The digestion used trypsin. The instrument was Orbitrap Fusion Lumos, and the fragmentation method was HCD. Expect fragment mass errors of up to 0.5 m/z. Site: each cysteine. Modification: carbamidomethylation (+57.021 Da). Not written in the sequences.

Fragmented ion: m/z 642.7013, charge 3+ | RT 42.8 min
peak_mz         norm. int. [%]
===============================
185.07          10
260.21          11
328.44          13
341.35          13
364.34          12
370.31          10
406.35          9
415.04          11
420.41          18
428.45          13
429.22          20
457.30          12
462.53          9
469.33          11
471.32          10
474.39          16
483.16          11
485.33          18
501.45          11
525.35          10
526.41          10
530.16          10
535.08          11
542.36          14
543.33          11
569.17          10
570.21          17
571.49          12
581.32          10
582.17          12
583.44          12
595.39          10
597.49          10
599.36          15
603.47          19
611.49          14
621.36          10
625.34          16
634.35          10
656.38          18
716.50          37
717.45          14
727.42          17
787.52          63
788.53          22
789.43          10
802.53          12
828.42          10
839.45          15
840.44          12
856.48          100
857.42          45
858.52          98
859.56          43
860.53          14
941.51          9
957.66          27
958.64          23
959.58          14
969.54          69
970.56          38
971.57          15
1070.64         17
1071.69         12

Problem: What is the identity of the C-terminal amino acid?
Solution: That is lysine (K).

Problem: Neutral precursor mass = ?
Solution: Neutral mass = 3 × (m/z − 1.00728) = 1925.082 Da.

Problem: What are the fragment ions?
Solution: 260.21 is y(2) +IK, 474.39 is y(4) +TL, 603.47 is y(5) +E, 716.50 is y(6) +L, 787.52 is y(7) +A, 858.52 is y(8) +A, 957.66 is y(9) +V, 1070.64 is y(10) +I, 542.36 is b(5), 656.38 is b(6) +N, 727.42 is b(7) +A, 364.34 is b(7)++, 856.48 is b(8) +E, 969.54 is b(9) +I, 485.33 is b(9)++, 535.08 is b(10)++ +V, 457.30 is y(4)-NH3, 525.35 is b(5)-NH3, 839.45 is b(8)-NH3, 828.42 is a(8), 717.45 is y(6) M+1, 788.53 is y(7) M+1, 857.42 is b(8) M+1, 859.56 is y(8) M+1, 970.56 is b(9) M+1, 1071.69 is y(10) M+1

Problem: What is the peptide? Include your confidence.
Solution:
1. KVAENNAEIVAALETLIK (firm, 99%)

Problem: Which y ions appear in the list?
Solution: y2, y4, y5, y6, y7, y8, y9 and y10.

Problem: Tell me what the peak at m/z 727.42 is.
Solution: The peak at m/z 727.42 comes from b(7), that is, the first 7 residues (KVAENNA), charge 1+.